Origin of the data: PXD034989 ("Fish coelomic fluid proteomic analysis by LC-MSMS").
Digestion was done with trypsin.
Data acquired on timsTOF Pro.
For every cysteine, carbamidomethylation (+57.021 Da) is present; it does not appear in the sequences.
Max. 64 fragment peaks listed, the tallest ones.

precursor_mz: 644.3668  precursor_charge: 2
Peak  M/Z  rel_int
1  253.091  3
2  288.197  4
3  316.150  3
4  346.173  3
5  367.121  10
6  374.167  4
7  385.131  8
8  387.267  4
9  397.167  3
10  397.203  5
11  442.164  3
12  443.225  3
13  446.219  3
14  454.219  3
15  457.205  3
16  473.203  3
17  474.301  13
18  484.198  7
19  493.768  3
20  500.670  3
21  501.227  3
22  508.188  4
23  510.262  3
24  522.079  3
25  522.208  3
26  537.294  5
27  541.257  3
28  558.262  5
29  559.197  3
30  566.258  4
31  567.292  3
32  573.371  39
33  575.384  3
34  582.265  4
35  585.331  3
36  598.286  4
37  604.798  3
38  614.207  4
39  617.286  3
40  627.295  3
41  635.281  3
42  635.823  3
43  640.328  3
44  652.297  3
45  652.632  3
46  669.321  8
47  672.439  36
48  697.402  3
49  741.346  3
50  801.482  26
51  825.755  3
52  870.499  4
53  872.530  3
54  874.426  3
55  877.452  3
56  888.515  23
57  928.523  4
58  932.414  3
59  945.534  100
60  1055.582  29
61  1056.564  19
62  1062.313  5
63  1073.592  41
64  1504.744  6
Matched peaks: SEV internal at 316.150, y3 at 387.267, y4 at 474.301, y10 2+ at 537.294, y5 at 573.371, y11-NH3 2+ at 585.331, b6-H2O at 598.286, y6 at 672.439, y7 at 801.482, y8-H2O at 870.499, y8 at 888.515, y9 at 945.534, y10-H2O at 1055.582, y10-NH3 at 1056.564, y10 at 1073.592
ID: TLQGSEVVSVLR
Assignment confidence: confident
Explained intensity: 66%
Bonds covered: 8 of 11
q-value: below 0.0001
Measured neutral mass: 1286.719 Da